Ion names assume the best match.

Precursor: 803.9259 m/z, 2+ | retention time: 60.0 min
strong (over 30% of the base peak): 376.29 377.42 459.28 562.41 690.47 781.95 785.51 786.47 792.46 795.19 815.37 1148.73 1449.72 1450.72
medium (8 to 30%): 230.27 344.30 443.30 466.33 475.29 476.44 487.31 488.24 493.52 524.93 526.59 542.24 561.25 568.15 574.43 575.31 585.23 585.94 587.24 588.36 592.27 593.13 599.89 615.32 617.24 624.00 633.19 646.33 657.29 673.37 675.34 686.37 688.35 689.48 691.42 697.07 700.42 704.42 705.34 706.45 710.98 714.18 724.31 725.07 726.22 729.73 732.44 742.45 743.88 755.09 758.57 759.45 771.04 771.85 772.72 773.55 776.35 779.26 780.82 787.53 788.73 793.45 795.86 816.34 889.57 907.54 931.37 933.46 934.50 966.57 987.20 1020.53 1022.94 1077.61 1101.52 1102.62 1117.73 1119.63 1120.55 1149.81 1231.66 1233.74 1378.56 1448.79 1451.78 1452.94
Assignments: 376.29 y(1) +K[+229.1629]; 705.34 y(4) +TNN; 792.46 y(5) +S; 907.54 y(6) +D; 1020.53 y(7) +I; 1077.61 y(8) +G; 1148.73 y(9) +A; 344.30 b(1) +[+229.1629]-N; 459.28 b(2) +D; 587.24 b(4) +AG; 700.42 b(5) +I; 815.37 b(6) +D; 1117.73 b(9) +STN; 1231.66 b(10) +N; 795.19 precursor-H2O++; 377.42 y(1) isotope; 588.36 b(4) isotope; 793.45 y(5) isotope; 816.34 b(6) isotope; 1149.81 y(9) isotope
Candidates, best first:
#1 [+229.1629]-NDAGIDSTNNK[+229.1629]: 0.99
Modified residues: a TMT 6/10/11-plex tag on the N-terminus and a TMT 6/10/11-plex tag on K11
Molecular formula: C60[13C]8H113N17[15N]2O25
Calculated monoisotopic mass: 1605.8364 Da
Mass error: +0.5 ppm
Intensity explained: 31%
Neutral mass: 1605.837 Da

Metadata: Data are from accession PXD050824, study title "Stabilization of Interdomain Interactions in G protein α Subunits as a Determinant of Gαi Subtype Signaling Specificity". The origin of the sample is Homo sapiens. Proteolysis: trypsin. For these measurements the instrument was Orbitrap Fusion and fragmentation was done by CID. The fragment scans are low resolution (about ±0.5 m/z).